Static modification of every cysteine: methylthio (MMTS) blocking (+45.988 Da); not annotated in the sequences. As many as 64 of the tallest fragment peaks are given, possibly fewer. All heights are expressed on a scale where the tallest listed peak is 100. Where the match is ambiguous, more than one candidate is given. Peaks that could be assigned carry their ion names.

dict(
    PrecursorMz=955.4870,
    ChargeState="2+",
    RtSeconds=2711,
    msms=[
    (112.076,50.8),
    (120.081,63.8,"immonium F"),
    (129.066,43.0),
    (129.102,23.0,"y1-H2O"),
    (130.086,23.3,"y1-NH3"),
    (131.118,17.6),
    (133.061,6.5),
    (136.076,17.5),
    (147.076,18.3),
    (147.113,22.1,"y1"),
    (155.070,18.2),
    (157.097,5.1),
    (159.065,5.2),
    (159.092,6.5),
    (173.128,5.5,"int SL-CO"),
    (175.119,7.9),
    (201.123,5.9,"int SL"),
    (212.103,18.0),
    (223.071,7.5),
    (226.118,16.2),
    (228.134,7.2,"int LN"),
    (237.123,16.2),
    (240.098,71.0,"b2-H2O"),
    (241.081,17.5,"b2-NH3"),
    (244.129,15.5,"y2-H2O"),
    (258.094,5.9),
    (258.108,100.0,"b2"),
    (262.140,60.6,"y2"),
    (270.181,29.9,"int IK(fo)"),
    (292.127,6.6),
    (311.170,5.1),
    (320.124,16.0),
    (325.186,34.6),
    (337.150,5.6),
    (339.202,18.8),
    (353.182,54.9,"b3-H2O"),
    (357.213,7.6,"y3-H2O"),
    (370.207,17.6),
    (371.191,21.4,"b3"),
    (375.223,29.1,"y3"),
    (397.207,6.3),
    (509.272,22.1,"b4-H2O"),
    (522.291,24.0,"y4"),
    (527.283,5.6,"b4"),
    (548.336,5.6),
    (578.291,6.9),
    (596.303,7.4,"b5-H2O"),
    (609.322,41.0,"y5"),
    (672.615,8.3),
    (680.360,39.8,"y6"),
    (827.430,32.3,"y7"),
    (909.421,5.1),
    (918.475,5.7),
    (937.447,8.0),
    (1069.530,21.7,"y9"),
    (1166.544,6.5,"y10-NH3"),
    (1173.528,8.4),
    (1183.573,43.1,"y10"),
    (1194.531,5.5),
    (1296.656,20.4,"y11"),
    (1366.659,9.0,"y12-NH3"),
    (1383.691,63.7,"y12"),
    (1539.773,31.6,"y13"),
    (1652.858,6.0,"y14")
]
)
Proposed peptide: EQIK(fo)SLNNQFASFIDK
P(correct): 0.90
Mods: formylation on K4 | Elemental formula: C85H132N22O28 | Calculated monoisotopic mass: 1908.9581 Da | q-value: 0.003 | Protein: Keratin, type II cytoskeletal 1 (KRT1, P04264) | Protein positions: 182-197

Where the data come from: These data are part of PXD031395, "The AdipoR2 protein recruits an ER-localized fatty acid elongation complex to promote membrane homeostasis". The study covers Caenorhabditis elegans and Homo sapiens. The protein sample was treated with trypsin for digestion. The experiment used HCD for fragmentation.